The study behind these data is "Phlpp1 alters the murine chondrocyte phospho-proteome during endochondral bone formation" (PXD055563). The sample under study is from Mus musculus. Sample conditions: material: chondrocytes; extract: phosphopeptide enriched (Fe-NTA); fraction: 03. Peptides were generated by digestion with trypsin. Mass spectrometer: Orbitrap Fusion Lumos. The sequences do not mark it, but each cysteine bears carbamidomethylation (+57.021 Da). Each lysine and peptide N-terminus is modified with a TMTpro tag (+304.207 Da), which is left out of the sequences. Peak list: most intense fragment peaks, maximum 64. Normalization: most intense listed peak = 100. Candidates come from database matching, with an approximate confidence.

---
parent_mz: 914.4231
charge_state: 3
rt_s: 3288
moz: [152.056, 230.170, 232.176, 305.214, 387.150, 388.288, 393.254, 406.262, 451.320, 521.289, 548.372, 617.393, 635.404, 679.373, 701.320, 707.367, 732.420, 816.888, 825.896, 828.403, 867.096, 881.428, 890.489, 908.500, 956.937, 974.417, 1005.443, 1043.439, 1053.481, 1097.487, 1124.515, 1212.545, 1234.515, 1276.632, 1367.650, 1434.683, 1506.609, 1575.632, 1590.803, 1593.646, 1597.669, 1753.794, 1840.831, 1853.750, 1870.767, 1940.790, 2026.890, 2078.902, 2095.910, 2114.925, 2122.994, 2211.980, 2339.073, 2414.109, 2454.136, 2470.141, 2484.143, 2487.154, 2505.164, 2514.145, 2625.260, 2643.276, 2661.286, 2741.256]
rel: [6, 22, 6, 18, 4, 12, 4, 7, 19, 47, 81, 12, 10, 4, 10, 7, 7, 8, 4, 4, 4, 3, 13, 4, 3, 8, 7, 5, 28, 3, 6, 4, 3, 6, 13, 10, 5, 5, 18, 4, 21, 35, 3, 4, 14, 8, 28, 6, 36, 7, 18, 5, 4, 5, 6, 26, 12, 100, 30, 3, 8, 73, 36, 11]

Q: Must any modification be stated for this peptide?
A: Yes, this peptide has phosphorylation on S18.

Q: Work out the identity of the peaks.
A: 305.21 tag ion; 387.15 int. PSSD; 406.26 b(1); 451.32 y(1); 521.29 b(2); 548.37 y(2); 617.39 y(3)-H3PO4; 679.37 a(3); 707.37 b(3); 732.42 y(4)-H3PO4; 881.43 b(5); 890.49 y(6)-H3PO4; 1005.44 b(17)-NH3(2+); 1053.48 b(7); 1124.52 b(8); 1276.63 y(10)-H3PO4; 1367.65 b(10); 1590.80 y(13)-H3PO4; 1753.79 b(14); 1840.83 b(15); 2026.89 b(17); 2095.91 b(18)-H3PO4; 2122.99 y(18)-H3PO4; 2741.26 prec

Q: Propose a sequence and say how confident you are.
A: TDWSSGDASRPSSDSADS[+79.9663]PK
How sure: high

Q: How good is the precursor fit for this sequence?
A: The theoretical m/z is 914.4231, which gives an error of 0.0 ppm.

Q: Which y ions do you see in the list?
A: y1 and y2.

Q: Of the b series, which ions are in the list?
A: b1, b2, b3, b5, b7, b8, b10, b14, b15 and b17.

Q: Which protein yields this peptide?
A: Rho guanine nucleotide exchange factor 12 (Arhgef12, Q8R4H2), residues 292 to 311.